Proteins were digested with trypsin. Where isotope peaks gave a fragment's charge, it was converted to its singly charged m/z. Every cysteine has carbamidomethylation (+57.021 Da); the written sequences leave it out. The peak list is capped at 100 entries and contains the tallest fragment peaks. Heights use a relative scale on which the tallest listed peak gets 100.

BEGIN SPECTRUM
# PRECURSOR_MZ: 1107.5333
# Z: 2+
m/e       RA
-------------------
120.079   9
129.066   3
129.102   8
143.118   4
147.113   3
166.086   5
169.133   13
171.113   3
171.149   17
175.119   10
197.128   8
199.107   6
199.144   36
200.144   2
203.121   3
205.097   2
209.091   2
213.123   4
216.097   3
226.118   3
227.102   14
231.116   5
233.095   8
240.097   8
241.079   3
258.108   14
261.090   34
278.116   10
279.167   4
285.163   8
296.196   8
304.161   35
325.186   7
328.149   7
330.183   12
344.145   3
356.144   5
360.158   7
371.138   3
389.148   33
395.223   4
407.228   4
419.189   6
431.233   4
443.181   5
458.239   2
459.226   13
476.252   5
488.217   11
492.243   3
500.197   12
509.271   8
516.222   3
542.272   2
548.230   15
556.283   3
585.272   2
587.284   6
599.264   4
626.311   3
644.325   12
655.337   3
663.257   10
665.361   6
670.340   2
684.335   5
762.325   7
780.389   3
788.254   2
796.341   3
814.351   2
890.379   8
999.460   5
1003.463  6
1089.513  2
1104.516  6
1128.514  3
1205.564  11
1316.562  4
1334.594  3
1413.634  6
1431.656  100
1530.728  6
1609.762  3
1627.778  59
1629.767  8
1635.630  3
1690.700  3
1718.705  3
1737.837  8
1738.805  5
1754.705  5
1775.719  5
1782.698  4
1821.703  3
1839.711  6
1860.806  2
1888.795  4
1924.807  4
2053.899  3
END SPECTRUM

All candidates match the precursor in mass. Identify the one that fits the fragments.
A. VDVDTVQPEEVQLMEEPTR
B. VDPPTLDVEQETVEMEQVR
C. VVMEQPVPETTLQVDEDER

It is C, VVMEQPVPETTLQVDEDER. Matched ions (b and y): 1 for A, 1 for B and 19 for C.

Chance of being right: 0.99
Labelled peaks: 175.119: y1 | 304.161: y2 | 419.189: y3 | 548.230: y4 | 663.257: y5 | 762.325: y6 | 890.379: y7 | 1003.463: y8 | 1104.516: y9 | 1205.564: y10 | 1334.594: y11 | 1431.656: y12 | 1530.728: y13 | 1627.778: y14 | 199.144: b2 | 330.183: b3 | 459.226: b4 | 587.284: b5 | 684.335: b6 | 1413.634: y12-H2O | 1609.762: y14-H2O | 1737.837: y15-H2O | 1738.805: y15-NH3 | 999.460: y17-H2O++ | 171.149: a2 | 431.233: a4 | 169.133: int PV-CO | 197.128: int PV | 199.107: int PE-CO | 203.121: int VM-CO | 209.091: int PE-H2O | 226.118: int QP | 227.102: int PE | 231.116: int VM | 233.095: int ME-CO | 240.097: int EQ-H2O | 258.108: int EQ | 261.090: int ME | 325.186: int QPV | 328.149: int PET | 344.145: int VDE | 360.158: int VME | 371.138: int MEQ-H2O | 389.148: int MEQ | 488.217: int VMEQ | 670.340: int PETTLQ